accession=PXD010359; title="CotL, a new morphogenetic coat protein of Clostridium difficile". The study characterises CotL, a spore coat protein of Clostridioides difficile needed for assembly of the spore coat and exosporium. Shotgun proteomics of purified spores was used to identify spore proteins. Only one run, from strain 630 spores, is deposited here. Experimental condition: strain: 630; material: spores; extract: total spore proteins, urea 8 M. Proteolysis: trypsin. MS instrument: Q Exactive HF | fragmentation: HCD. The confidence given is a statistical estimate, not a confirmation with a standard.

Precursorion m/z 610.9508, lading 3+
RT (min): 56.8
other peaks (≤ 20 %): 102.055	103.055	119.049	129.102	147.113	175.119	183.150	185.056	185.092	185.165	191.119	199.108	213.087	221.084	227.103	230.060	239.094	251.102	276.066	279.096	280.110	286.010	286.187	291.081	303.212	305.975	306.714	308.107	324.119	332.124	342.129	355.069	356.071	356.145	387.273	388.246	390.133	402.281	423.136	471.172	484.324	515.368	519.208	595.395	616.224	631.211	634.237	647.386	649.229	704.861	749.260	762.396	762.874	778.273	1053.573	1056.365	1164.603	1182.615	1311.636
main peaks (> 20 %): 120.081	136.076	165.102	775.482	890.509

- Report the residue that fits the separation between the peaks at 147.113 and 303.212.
  The gap amounts to 156.099; the matching residue is arginine (R) at residue mass 156.101.

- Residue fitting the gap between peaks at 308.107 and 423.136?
  The gap equals 115.029 and corresponds to aspartate (D), which has a residue mass of 115.027.

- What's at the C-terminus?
  K (lysine).

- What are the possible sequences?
  FC[+57.0215]DPEEYDYPLVRK
Chance of being right: 99%

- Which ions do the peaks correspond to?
  imm(E) = 102.055, imm(F) = 120.081, y1-H2O = 129.102, imm(Y) = 136.076, y1 = 147.113, int. DP-CO = 185.092, int. PE-CO = 199.108, int. DP = 213.087, int. PE = 227.103, int. YD-CO = 251.102, int. C[+57.0215]D = 276.066, int. YD = 279.096, a2 = 280.110, y2-NH3 = 286.187, y2 = 303.212, y5^2 = 306.714, b2 = 308.107, int. DPE-H2O = 324.119, int. DPE = 342.129, int. PEE = 356.145, y6^2 = 388.246, y3 = 402.281, b3 = 423.136, int. DPEE = 471.172, y4 = 515.368, int. PEEY = 519.208, y5-NH3 = 595.395, b5-H2O = 631.211, int. PEEYD = 634.237, b5 = 649.229, y11^2 = 704.861, y6 = 775.482, b6 = 778.273, y7 = 890.509, y8 = 1053.573, b8 = 1056.365, y9-H2O = 1164.603, y9 = 1182.615

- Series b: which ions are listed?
  b2, b3, b5, b6 and b8.

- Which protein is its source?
  (R)-2-hydroxyisocaproyl-CoA dehydratase beta subunit (hadC, Q5U923), residues 324 to 337.